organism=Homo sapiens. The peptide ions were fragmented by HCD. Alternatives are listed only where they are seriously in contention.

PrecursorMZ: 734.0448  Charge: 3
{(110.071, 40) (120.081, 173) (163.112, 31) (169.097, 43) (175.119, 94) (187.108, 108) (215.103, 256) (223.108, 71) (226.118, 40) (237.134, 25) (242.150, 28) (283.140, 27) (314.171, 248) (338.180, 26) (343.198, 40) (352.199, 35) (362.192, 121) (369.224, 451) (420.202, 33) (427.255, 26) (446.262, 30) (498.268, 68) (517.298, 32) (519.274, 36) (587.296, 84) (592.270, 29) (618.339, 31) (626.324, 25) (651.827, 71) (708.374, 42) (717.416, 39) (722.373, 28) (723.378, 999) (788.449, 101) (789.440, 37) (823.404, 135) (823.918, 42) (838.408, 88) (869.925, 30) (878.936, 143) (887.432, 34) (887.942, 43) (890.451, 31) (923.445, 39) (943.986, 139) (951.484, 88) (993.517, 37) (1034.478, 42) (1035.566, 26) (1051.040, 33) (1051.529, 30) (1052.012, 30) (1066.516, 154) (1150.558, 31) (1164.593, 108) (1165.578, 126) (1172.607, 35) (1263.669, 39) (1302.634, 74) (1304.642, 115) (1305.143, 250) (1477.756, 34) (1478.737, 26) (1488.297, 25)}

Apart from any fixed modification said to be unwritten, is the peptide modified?
No modification to report.

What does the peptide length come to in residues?
Peptide length = 19 residues.

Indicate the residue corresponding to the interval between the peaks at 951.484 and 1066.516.
Here the gap is 115.032, a match for aspartate (D) with its residue mass of 115.027.

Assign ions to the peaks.
175.119 y1 +R, 369.224 y3 +PP, 498.268 y4 +E, 626.324 y5 +Q, 723.378 y6 +P, 362.192 y6++, 838.408 y7 +D, 951.484 y8 +L, 1066.516 y9 +D, 1165.578 y10 +V, 1302.634 y11 +H, 651.827 y11++, 823.404 y14++ +TLE, 887.432 y15++ +Q, 943.986 y16++ +L, 993.517 y17++ +V, 1051.040 y18++ +D, 215.103 b2 +VD, 314.171 b3 +V, 427.255 b4 +L, 1477.756 b13, 352.199 y3-NH3, 878.936 y15-NH3++, 187.108 a2, 226.118 PQ internal, 237.134 HV internal, 242.150 LQ internal, 343.198 LQT internal, 110.071 imm(H)

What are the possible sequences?
  VDVLQTLEHVDLDPQEPPR: 0.99

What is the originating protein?
Malonyl-CoA-acyl carrier protein transacylase, mitochondrial (MCAT, Q8IVS2), residues 372 to 390.

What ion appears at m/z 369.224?
Peak m/z 369.224 -> y3: the last 3 residues (PPR), charge 1+.

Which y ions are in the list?
y1, y3, y4, y5, y6, y7, y8, y9, y10, y11, y14, y15, y16, y17 and y18.

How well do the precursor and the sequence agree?
Theory gives m/z 734.0463; the error is then -2.1 ppm.